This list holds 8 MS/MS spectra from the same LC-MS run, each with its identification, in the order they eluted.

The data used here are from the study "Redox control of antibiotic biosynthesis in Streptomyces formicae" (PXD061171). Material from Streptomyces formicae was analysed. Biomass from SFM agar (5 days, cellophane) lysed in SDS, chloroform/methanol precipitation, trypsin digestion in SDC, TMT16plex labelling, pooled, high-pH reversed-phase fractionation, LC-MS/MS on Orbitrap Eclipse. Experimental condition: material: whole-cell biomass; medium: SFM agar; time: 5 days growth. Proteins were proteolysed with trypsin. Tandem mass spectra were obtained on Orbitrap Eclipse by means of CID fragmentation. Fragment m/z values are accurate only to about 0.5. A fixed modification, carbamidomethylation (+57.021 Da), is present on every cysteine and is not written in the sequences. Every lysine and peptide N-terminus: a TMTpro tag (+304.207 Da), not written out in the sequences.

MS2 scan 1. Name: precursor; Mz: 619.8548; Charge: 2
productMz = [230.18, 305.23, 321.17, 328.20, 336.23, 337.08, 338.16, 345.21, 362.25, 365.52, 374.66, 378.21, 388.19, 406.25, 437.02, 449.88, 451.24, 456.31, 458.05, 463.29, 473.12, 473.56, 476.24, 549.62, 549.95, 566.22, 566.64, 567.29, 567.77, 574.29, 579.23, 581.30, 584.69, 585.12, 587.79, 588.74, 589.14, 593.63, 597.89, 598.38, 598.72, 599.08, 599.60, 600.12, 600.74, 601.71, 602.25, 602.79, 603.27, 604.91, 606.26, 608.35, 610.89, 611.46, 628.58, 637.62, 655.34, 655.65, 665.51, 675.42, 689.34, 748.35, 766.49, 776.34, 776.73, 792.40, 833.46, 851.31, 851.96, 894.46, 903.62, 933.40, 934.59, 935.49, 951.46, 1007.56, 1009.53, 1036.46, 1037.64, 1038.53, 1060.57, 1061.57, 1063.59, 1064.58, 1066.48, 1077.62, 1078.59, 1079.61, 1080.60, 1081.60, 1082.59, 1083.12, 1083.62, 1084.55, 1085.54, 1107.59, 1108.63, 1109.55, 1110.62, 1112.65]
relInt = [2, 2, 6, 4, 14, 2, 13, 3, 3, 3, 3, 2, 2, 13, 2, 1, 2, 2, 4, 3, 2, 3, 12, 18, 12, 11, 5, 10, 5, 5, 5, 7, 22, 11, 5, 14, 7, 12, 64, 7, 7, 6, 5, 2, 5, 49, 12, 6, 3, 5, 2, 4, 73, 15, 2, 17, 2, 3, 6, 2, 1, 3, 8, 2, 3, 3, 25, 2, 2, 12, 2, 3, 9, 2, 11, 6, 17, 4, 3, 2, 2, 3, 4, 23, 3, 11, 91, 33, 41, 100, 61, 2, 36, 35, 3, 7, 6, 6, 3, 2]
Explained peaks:
mz,ion
328.20,y_3-NH3+
338.16,y_6++
345.21,y_3+
406.25,b_1+
463.29,b_2+
574.29,y_5+
610.89,p-H2O++
665.51,b_4+
675.42,y_6+
748.35,b_5-H2O+
766.49,b_5+
833.46,y_8+
894.46,b_6+
933.40,b_7-H2O+
934.59,b_7-NH3+
935.49,b_7-NH3+ M+1
951.46,b_7+
1064.58,b_8+
Best match: TGTTTQGLR
ID confidence: confident, 99%
Calculated mass: 1237.6951 Da
Bond coverage: 8 of 8
Residues whose order the peaks leave open: none

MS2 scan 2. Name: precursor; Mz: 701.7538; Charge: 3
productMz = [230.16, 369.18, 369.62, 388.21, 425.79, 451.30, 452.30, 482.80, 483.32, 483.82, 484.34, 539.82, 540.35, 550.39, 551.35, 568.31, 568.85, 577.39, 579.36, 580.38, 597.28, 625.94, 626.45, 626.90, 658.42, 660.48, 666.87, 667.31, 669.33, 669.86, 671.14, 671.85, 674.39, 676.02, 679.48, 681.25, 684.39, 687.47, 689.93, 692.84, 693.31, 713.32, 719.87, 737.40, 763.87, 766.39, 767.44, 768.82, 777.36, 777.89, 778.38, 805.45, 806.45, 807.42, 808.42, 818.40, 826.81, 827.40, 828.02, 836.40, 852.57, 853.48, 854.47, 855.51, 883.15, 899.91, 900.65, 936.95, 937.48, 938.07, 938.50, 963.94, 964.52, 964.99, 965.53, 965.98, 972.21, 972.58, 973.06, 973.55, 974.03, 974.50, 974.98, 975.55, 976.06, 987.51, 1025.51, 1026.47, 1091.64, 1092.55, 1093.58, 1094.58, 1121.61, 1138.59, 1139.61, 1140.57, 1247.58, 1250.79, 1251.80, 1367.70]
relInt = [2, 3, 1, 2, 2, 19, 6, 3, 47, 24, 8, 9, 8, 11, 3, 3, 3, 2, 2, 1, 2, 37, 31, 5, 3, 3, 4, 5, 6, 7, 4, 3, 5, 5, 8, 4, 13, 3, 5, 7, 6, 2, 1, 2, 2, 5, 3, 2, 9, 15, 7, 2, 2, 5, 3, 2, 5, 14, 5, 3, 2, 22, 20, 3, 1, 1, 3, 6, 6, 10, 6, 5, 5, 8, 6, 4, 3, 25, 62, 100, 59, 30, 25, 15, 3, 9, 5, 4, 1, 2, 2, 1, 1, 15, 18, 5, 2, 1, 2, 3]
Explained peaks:
mz,ion
451.30,y_1+
452.30,y_1+ M+1
483.32,b_3++
539.82,b_4++
550.39,y_2+
551.35,y_2+ M+1
568.31,b_5++
625.94,b_6++
679.48,y_3+
766.39,y_4+
777.89,b_9++
827.40,b_10++
853.48,y_5+
965.53,b_3+
1025.51,y_7+
1138.59,y_8+
1250.79,b_6+
Best match: KLDIGDSSEVK
ID confidence: confident, 99%
Calculated mass: 2102.2405 Da
Bond coverage: 8 of 10
Organism: Streptomyces formicae
Residues whose order the peaks leave open: K1-D3

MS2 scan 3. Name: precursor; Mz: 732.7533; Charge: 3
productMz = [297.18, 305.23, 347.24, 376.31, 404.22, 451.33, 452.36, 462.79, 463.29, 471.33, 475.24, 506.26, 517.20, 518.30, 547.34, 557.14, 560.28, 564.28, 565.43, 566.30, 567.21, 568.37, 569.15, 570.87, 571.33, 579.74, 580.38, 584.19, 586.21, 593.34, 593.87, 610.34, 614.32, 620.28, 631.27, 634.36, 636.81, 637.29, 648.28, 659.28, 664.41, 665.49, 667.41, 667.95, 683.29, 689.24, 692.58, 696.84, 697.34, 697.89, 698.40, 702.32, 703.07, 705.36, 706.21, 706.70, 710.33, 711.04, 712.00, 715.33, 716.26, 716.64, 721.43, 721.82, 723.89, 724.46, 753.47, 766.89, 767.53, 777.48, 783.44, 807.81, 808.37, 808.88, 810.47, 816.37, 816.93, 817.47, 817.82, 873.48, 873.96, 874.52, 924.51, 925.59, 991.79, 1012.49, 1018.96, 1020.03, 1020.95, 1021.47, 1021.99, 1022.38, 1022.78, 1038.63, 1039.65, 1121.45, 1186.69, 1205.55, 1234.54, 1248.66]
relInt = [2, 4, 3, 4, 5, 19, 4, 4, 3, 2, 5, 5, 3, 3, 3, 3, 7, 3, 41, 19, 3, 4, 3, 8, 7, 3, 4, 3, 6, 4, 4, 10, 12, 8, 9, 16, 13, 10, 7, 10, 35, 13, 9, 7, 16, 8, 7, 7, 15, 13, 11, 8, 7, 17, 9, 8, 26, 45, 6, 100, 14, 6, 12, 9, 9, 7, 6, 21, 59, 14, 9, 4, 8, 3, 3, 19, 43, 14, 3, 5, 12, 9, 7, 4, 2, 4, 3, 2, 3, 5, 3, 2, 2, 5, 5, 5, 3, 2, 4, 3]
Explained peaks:
mz,ion
376.31,b_1+
451.33,y_1+
452.36,y_1+ M+1
506.26,b_7++
547.34,y_2-H2O+
565.43,y_2+
566.30,y_2+ M+1
570.87,b_8-H2O++
610.34,b_3+
636.81,y_8++ or b_9++
664.41,y_3+
665.49,y_3+ M+1
710.33,b_10++
766.89,b_11++
777.48,y_4+
810.47,b_5+
816.93,b_12++
873.96,b_13++
1038.63,y_6+
Best match: APHTVNSFNFLVNK
ID confidence: confident, 99%
Calculated mass: 2195.2348 Da
Bond coverage: 9 of 13
Organism: Streptomyces formicae
Residues whose order the peaks leave open: P2-H3, T4-V5, N6-S7, N9-F10

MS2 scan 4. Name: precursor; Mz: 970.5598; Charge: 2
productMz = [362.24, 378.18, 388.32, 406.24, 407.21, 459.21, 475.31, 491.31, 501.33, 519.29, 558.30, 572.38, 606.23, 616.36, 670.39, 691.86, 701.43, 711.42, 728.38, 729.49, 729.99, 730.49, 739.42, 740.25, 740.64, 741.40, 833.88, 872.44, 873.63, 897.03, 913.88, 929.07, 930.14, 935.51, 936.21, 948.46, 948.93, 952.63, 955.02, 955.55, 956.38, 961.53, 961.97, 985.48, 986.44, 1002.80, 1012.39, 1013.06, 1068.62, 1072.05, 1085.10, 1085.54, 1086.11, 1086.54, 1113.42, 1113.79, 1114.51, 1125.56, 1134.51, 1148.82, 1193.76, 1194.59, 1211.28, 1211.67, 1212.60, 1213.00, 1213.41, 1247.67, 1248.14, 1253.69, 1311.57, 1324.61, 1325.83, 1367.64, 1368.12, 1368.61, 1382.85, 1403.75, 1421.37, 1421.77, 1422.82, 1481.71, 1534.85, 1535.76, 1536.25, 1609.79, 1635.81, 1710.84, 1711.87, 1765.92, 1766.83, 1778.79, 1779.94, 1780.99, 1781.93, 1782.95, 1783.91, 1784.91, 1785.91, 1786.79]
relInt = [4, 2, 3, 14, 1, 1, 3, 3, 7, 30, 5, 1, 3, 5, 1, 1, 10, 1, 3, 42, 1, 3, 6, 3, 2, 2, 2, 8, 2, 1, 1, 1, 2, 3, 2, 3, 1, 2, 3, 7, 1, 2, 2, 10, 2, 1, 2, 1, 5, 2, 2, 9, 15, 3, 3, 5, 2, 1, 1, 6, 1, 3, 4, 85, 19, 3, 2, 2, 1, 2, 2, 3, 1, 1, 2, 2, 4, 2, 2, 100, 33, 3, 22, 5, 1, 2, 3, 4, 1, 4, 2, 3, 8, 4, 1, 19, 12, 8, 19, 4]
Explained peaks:
mz,ion
406.24,b_1+
407.21,b_1+ M+1
459.21,y_4+
491.31,a_2+
501.33,b_2-H2O+
519.29,b_2+
558.30,y_5+
606.23,y_11++
616.36,b_3+
701.43,a_4+
729.49,b_4+
872.44,y_8+
873.63,y_8+ M+1
955.55,b_6+
956.38,b_6+ M+1
985.48,y_9+
986.44,y_9+ M+1
1068.62,b_7+
1194.59,y_11-NH3+
1211.67,y_11+
1212.60,y_11+ M+1
1253.69,b_9+
1324.61,y_12+
1382.85,b_10+
1421.77,y_13+
1422.82,y_13+ M+1
1481.71,b_11+
1534.85,y_14+
1535.76,y_14+ M+1
1765.92,b_14+
1766.83,b_14+ M+1
Best match: TLPIPELGQEVQGVR
ID confidence: confident, 99%
Calculated mass: 1939.1063 Da
Bond coverage: 10 of 14
Organism: Streptomyces formicae
Residues whose order the peaks leave open: P5-E6, G8-Q9, Q12-V14

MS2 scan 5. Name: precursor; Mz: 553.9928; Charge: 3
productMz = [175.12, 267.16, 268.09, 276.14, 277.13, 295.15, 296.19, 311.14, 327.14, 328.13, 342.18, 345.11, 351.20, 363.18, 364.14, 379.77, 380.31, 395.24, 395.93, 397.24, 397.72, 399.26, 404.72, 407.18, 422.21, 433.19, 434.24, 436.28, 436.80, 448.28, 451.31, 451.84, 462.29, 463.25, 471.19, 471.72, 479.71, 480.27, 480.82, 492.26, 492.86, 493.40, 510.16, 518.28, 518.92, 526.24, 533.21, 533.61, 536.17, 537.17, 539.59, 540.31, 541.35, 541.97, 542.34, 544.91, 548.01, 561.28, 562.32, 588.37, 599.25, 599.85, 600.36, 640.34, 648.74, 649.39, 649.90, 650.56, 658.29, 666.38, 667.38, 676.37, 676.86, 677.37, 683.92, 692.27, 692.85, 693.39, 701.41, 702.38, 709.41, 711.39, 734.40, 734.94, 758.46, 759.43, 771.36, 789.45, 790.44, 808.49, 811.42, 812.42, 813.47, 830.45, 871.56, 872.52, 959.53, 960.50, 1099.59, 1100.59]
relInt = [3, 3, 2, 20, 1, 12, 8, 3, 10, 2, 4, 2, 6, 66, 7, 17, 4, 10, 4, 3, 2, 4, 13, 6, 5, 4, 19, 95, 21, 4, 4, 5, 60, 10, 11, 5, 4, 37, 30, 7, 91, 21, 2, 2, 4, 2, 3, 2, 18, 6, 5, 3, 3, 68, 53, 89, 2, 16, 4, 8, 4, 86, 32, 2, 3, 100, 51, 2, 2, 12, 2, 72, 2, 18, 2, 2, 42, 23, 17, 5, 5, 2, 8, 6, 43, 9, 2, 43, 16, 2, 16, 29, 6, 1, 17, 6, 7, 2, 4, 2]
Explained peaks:
mz,ion
175.12,y_1+
276.14,y_2+
363.18,y_3+
364.14,y_3+ M+1
379.77,b_5++
395.24,y_7++
434.24,b_1+
436.28,b_6++
451.84,y_8++
462.29,y_4+
463.25,y_4+ M+1
480.27,y_9++
492.86,b_7++
561.28,y_5+
562.32,y_5+ M+1
588.37,b_3+
599.85,b_9++
649.39,b_10++
676.37,y_6+
692.85,b_11++
701.41,b_4+
702.38,b_4+ M+1
734.40,b_12-H2O++
758.46,b_5+
759.43,b_5+ M+1
789.45,y_7+
790.44,y_7+ M+1
871.56,b_6+
872.52,b_6+ M+1
959.53,y_9+
960.50,y_9+ M+1
1099.59,b_8+
1100.59,b_8+ M+1
Best match: EPGLGLLDVVSTR
ID confidence: confident, 99%
Calculated mass: 1658.9528 Da
Bond coverage: 11 of 12
Organism: Streptomyces formicae
Residues whose order the peaks leave open: P2-G3

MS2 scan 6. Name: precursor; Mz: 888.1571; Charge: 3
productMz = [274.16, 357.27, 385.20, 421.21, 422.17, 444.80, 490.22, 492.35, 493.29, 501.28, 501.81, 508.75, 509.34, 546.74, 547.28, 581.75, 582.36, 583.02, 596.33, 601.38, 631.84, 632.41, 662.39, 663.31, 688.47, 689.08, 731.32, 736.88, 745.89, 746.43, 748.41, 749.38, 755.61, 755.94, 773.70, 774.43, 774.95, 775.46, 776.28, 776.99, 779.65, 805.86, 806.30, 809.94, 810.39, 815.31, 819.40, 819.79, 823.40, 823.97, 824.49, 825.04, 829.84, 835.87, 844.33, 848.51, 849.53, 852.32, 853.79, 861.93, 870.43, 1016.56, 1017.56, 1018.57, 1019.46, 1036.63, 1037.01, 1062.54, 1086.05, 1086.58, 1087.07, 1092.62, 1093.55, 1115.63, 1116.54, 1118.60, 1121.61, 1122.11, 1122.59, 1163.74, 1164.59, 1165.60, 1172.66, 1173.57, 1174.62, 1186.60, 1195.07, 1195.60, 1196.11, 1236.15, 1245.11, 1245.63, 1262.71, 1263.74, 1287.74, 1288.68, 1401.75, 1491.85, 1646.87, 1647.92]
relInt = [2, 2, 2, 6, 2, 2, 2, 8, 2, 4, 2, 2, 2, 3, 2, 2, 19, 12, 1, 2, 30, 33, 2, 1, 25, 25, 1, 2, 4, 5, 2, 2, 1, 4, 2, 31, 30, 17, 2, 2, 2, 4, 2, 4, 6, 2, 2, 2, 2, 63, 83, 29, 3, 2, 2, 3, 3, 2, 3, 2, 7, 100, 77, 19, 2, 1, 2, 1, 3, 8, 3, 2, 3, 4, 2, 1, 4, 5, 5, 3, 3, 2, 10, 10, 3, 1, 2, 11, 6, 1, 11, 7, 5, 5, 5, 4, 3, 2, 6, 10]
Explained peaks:
mz,ion
421.21,y_3+
422.17,y_3+ M+1
492.35,y_4+
493.29,y_4+ M+1
582.36,b_9++
631.84,b_10++
688.47,b_11++
745.89,b_12++
774.43,b_13++
819.40,b_6+
823.97,b_14++
848.51,y_8+
1016.56,y_10+
1017.56,y_10+ M+1
1086.05,b_20++
1115.63,y_11+
1116.54,y_11+ M+1
1121.61,b_21++
1163.74,b_9+
1172.66,y_12+
1195.60,b_22++
1245.11,b_23++
1262.71,b_10+
1263.74,b_10+ M+1
1287.74,y_13+
1288.68,y_13+ M+1
1646.87,b_14+
Best match: TGTALACLAVLDGVPAGEAVAFVR
ID confidence: confident, 99%
Calculated mass: 2661.4485 Da
Bond coverage: 12 of 23
Organism: Streptomyces formicae
Residues whose order the peaks leave open: T1-A6, C7-A9, P15-A16, G17-V20

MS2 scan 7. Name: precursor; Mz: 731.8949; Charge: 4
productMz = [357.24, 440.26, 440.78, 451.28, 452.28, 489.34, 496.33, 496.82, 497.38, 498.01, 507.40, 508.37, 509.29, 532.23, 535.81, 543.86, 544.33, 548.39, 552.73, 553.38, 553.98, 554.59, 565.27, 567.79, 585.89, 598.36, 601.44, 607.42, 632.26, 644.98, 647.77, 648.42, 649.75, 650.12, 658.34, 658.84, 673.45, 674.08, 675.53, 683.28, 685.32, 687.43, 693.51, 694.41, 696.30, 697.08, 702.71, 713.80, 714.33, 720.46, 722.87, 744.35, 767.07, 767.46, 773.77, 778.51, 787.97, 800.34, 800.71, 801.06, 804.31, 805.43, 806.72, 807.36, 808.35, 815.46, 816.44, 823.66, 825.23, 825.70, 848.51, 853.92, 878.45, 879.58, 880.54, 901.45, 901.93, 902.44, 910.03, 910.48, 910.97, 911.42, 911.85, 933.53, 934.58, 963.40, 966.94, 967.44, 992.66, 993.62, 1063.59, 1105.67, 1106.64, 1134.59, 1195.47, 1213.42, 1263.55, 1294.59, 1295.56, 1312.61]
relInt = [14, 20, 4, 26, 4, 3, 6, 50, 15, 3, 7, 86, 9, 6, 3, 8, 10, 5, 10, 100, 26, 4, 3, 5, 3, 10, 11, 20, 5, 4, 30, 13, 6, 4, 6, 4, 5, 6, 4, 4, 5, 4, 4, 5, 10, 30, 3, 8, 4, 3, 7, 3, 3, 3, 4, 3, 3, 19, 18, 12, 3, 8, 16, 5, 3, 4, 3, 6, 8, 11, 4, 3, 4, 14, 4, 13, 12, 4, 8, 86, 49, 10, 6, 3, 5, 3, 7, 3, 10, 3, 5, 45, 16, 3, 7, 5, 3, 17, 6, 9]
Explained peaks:
mz,ion
440.26,b_5++
451.28,y_1+
452.28,y_1+ M+1
489.34,b_2+
496.82,b_6++
508.37,y_2+
509.29,y_2+ M+1
553.38,b_7++
607.42,y_3+
694.41,y_4+
805.43,b_11++
879.58,b_5+
880.54,b_5+ M+1
901.45,y_13-H2O++
910.48,y_13++
992.66,b_6+
993.62,b_6+ M+1
1105.67,b_7+
1106.64,b_7+ M+1
Best match: ALFNELLPEDYPFVDYSVGK
ID confidence: confident, 99%
Calculated mass: 2923.5505 Da
Bond coverage: 9 of 19
Organism: Streptomyces formicae
Residues whose order the peaks leave open: A1-L2, F3-E5, P8-Y11, P12-Y16

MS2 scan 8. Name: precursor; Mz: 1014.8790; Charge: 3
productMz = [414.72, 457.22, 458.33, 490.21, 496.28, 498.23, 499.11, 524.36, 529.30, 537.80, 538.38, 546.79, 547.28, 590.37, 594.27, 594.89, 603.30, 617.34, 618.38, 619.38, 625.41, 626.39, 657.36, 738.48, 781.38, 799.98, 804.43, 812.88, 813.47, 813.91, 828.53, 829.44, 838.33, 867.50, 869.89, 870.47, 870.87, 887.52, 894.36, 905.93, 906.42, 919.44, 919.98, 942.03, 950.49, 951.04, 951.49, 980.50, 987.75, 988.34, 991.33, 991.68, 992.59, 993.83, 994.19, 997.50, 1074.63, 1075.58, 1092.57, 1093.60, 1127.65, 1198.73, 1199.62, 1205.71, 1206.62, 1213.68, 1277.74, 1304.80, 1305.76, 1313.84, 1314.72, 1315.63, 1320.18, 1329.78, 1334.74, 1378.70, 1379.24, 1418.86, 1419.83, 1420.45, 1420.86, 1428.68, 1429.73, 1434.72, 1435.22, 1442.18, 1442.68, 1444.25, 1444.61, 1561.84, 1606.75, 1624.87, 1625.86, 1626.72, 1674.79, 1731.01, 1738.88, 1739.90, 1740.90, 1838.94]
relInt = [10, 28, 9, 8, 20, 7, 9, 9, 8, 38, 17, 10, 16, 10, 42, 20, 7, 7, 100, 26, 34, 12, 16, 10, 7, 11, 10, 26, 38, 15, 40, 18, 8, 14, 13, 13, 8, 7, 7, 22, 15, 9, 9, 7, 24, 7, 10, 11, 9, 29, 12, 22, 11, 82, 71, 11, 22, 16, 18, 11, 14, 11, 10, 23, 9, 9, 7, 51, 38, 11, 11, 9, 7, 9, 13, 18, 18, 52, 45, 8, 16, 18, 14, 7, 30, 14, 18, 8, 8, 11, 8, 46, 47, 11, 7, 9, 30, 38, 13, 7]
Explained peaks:
mz,ion
490.21,b_2+
524.36,y_4+
529.30,b_3-H2O+
547.28,b_3+
590.37,a_4+
603.30,b_9++
618.38,b_4+
619.38,b_4+ M+1
625.41,y_5+
626.39,y_5+ M+1
657.36,y_11++
738.48,y_6+
812.88,y_14++
828.53,b_6+
829.44,b_6+ M+1
867.50,y_7+
869.89,y_15++
919.44,y_16++
991.68,b_7+
992.59,b_7+ M+1
997.50,y_8-NH3+
1074.63,b_8-H2O+
1092.57,b_8+
1093.60,b_8+ M+1
1127.65,y_9+
1198.73,y_10+
1199.62,y_10+ M+1
1205.71,b_9+
1206.62,b_9+ M+1
1304.80,b_10+
1305.76,b_10+ M+1
1313.84,y_11+
1314.72,y_11+ M+1
1378.70,b_23++
1418.86,b_11+
1419.83,b_11+ M+1
1428.68,y_12+
1429.73,y_12+ M+1
1434.72,b_24++
1624.87,y_14+
1625.86,y_14+ M+1
1738.88,y_15+
1739.90,y_15+ M+1
Best match: ANGAPLYTLVNPVDDALM[Oxidation]EITHVLR
ID confidence: confident, 99%
Calculated mass: 3041.6180 Da
Bond coverage: 19 of 24
Organism: Streptomyces formicae
Residues whose order the peaks leave open: A1-N2, P5-L6, P12-V13, L17-M18, H22-V23